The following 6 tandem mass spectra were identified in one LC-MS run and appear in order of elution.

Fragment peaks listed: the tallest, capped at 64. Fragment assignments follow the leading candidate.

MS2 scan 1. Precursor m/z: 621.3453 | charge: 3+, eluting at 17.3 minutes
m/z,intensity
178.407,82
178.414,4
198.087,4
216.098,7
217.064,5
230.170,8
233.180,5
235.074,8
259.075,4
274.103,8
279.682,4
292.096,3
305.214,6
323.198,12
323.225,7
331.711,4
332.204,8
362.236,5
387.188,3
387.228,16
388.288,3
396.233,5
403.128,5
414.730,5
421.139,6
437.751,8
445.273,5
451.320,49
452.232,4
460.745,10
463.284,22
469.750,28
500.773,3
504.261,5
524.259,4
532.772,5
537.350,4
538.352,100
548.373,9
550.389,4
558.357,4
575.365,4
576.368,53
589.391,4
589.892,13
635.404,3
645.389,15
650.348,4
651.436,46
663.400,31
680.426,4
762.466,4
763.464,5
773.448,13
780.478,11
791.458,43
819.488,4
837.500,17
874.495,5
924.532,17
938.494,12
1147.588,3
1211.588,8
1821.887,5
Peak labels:
ion	m/z
y1 +K[TMTpro]	451.320
y2 +S	538.352
y3 +L	651.436
y4 +E	780.478
y5 +G	837.500
y6 +S	924.532
b1 +[TMTpro]-G	362.236
b2 +T	463.284
b3 +L	576.368
b4 +S	663.400
b5 +Q	791.458
b6 +M[Oxidation]	938.494
b9 +SGE	1211.588
y4-H2O	762.466
y5-H2O	819.488
b2-H2O	445.273
b3-H2O	558.357
b4-H2O	645.389
b5-H2O	773.448
b6-CH4SO	874.495
b9-CH4SO	1147.588
a3	548.373
a4	635.404
a5	763.464
int SQ-H2O	198.087
int SQ	216.098
int M[Oxidation]S-H2O	217.064
int M[Oxidation]S	235.074
int SGE	274.103
int M[Oxidation]SG	292.096
int SGEL	387.188
int M[Oxidation]SGE	421.139
intact tag	305.214
First choice: [TMTpro]-GTLSQM[Oxidation]SGELSK[TMTpro], confident
Monoisotopic mass: 1861.0112 Da
Organism: Homo sapiens

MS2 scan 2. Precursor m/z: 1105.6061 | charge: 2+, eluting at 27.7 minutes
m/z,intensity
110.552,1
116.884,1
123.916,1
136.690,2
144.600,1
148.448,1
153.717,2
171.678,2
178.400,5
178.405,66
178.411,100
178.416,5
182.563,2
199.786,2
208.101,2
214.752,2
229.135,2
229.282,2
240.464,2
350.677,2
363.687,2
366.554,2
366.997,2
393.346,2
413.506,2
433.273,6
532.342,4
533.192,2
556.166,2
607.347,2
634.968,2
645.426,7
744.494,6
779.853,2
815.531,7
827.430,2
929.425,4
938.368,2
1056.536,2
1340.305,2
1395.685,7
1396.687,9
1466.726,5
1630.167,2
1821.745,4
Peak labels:
ion	m/z
y4	827.430
y7 +GTA	1056.536
y11	1395.685
y12 +A	1466.726
b1 +[TMTpro]-Q	433.273
b2 +V	532.342
b3 +L	645.426
b4 +V	744.494
b5 +A	815.531
y11 isotope	1396.687
First choice: [TMTpro]-QVLVAPGNAGTAC[Carbamidomethyl]SEK[TMTpro], fairly confident
Monoisotopic mass: 2209.2022 Da
Organism: Homo sapiens

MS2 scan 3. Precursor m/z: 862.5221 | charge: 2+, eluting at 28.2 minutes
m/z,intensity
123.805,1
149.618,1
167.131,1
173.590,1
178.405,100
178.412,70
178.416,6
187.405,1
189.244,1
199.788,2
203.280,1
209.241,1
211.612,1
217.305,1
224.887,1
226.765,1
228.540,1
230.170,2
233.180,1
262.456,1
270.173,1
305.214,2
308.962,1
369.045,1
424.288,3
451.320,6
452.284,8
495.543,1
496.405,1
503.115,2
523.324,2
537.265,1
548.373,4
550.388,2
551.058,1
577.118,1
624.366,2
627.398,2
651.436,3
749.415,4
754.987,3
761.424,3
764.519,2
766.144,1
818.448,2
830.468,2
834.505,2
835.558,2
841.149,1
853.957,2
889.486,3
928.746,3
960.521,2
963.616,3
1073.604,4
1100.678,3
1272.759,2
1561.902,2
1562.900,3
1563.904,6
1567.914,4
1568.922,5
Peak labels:
ion	m/z
y1 +K[TMTpro]	451.320
y2 +V	550.388
y3 +T	651.436
y4 +L	764.519
y5 +A	835.558
y7 +GA	963.616
y8 +H	1100.678
y10 +AT	1272.759
b1 +[TMTpro]-F	452.284
b2 +A	523.324
b3 +T	624.366
b4 +H	761.424
b5 +G	818.448
b6 +A	889.486
b7 +A	960.521
b8 +L	1073.604
a1	424.288
intact tag	305.214
First choice: [TMTpro]-FATHGAALTVK[TMTpro], confident
Monoisotopic mass: 1723.0278 Da
Organism: Homo sapiens

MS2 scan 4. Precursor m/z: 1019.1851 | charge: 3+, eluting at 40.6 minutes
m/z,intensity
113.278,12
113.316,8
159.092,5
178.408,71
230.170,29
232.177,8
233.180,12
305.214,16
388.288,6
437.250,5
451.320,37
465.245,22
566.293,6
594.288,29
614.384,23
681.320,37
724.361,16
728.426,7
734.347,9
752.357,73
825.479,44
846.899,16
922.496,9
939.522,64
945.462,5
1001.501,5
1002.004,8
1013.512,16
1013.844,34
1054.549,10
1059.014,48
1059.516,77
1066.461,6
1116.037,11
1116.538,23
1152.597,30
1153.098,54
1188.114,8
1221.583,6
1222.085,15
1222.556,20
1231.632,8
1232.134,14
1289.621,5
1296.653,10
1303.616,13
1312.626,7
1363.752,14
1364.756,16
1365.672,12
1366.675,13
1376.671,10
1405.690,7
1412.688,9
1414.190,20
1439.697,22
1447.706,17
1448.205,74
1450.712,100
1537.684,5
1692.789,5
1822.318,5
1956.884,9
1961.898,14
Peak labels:
ion	m/z
y1 +K[TMTpro]	451.320
y2 +Y	614.384
y3 +N	728.426
y4 +P	825.479
y5 +N	939.522
y6 +D	1054.549
y9 +PVI	1363.752
y17++	1152.597
y18++ +A	1188.114
y19++ +S	1231.632
b1 +[TMTpro]-C[Carbamidomethyl]	465.245
b2 +E	594.288
b3 +S	681.320
b4 +A	752.357
b7 +PGC[Carbamidomethyl]	1066.461
b9 +GV	1222.556
b12 +WQR	1692.789
b12++	846.899
b15++ +PVI	1001.501
b16++ +D	1059.014
b17++ +N	1116.037
b19++ +PN	1221.583
y5-NH3	922.496
b4-H2O	734.347
a1	437.250
a2	566.293
a4	724.361
precursor-NH3+++	1013.512
imm W	159.092
intact tag	305.214
b15++ isotope	1002.004
precursor-NH3+++ isotope	1013.844
b16++ isotope	1059.516
b17++ isotope	1116.538
y17++ isotope	1153.098
b19++ isotope	1222.085
y19++ isotope	1232.134
y9 isotope	1364.756
First choice: [TMTpro]-C[Carbamidomethyl]ESAPGC[Carbamidomethyl]GVWQRPVIDNPNYK[TMTpro], confident
Monoisotopic mass: 3054.5301 Da
Organism: Homo sapiens

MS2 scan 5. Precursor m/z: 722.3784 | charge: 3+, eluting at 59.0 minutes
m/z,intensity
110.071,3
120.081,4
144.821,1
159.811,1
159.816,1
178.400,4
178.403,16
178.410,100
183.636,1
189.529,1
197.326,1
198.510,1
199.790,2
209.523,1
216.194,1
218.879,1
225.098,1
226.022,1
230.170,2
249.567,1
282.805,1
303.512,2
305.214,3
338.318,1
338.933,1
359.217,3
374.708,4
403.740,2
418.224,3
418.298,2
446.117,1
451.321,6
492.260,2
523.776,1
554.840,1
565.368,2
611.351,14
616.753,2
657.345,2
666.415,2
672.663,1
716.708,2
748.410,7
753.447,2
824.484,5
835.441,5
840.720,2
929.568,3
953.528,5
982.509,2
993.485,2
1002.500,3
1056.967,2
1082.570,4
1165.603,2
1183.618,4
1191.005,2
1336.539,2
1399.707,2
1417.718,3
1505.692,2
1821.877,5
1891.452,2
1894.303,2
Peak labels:
ion	m/z
y1 +K[TMTpro]	451.321
y2 +C[Carbamidomethyl]	611.351
y3 +H	748.410
y3++	374.708
y4 +S	835.441
y4++	418.224
y5 +F	982.509
b1 +[TMTpro]-L	418.298
b2 +F	565.368
b3 +T	666.415
b4 +S	753.447
b5 +A	824.484
b6 +E	953.528
b7 +E	1082.570
b8 +T	1183.618
b10 +FS	1417.718
b8-H2O	1165.603
b10-H2O	1399.707
precursor-NH3+++	716.708
imm H	110.071
imm F	120.081
intact tag	305.214
First choice: [TMTpro]-LFTSAEETFSHC[Carbamidomethyl]K[TMTpro], confident
Monoisotopic mass: 2164.1120 Da
Organism: Homo sapiens

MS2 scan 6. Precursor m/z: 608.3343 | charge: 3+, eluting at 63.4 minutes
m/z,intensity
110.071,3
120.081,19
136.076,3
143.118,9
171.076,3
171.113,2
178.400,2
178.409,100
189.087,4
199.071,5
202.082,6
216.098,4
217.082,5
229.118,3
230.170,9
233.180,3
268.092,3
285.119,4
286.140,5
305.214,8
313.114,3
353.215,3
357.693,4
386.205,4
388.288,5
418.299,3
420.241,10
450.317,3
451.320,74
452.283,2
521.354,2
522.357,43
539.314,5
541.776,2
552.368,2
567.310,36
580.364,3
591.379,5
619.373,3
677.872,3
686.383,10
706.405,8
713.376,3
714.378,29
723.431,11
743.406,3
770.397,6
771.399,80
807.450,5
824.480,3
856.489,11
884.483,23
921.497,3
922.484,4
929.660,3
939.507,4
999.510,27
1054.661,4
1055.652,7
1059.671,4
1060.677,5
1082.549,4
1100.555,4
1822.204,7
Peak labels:
ion	m/z
y1 +K[TMTpro]	451.320
y2 +A	522.357
y4 +NS	723.431
y5 +T	824.480
y6 +D	939.507
b1 +[TMTpro]-D	420.241
b2 +F	567.310
b3 +F	714.378
b4 +G	771.399
b5 +L	884.483
b6 +D	999.510
b7 +T	1100.555
y3-H2O	591.379
y4-NH3	706.405
y4-H2O++	353.215
y5-NH3	807.450
y6-H2O	921.497
y6-NH3	922.484
b7-H2O	1082.549
a2	539.314
a3	686.383
a4	743.406
a5	856.489
int GL-CO	143.118
int GL	171.113
int DT-CO	189.087
int DT-H2O	199.071
int NS	202.082
int TN	216.098
int DT	217.082
int LD	229.118
int GLD	286.140
imm F	120.081
intact tag	305.214
First choice: [TMTpro]-DFFGLDTNSAK[TMTpro], confident
Monoisotopic mass: 1821.9758 Da
Organism: Homo sapiens

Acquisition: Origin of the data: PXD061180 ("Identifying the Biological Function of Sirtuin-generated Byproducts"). The origin of the sample is Homo sapiens. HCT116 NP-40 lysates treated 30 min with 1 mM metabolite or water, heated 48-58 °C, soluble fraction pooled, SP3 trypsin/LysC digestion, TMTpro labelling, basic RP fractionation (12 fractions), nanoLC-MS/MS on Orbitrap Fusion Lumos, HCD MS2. The peptides come from proteins digested with trypsin. The measurements used Orbitrap Fusion Lumos as the mass spectrometer and HCD for fragmentation.